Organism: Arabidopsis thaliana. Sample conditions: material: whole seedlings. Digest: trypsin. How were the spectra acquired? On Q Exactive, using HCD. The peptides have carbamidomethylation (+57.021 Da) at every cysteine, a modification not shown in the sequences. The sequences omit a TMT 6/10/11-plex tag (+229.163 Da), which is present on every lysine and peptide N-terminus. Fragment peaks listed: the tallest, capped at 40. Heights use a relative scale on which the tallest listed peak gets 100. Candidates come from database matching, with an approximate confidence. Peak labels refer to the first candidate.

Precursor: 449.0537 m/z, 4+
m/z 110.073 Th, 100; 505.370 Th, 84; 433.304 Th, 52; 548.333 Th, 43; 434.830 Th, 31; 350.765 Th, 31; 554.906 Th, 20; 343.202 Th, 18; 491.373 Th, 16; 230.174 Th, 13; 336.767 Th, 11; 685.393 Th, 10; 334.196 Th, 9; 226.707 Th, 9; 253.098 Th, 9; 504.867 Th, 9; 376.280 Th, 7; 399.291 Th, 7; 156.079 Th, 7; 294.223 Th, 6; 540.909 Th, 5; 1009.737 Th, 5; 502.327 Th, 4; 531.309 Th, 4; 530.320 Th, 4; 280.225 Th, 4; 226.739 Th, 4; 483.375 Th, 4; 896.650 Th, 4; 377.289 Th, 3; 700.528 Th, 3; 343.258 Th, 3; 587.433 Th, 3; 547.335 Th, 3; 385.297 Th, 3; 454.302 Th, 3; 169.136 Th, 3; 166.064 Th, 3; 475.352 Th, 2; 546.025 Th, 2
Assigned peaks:
- 376.280: y(1)
- 433.304: y(2)
- 548.333: y(3)
- 685.393: y(4)
- 343.202: y(4)(2+)
- 547.335: y(8)(2+)
- 587.433: b(1)
- 294.223: b(1)(2+)
- 700.528: b(2)
- 350.765: b(2)(2+)
- 399.291: b(3)(2+)
- 896.650: b(4)
- 1009.737: b(5)
- 505.370: b(5)(2+)
- 554.906: b(6)(2+)
- 454.302: b(8)(3+)
- 530.320: y(3)-H2O
- 531.309: y(3)-NH3
- 334.196: y(4)-H2O(2+)
- 253.098: int. HD
- 110.073: imm H
- 230.174: cleaved tag
- 377.289: y(1)+i
Peptide matches:
#1 KIPVLVHDGK (high)
Modified residues: only the fixed ones | Intensity explained: 79% | Backbone bonds with an ion: 9 of 9 | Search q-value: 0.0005 | Protein: Glutathione S-transferase U10 (GSTU10, Q9CA57) | Species: Arabidopsis thaliana | Precursor neutral mass: 1792.186 Da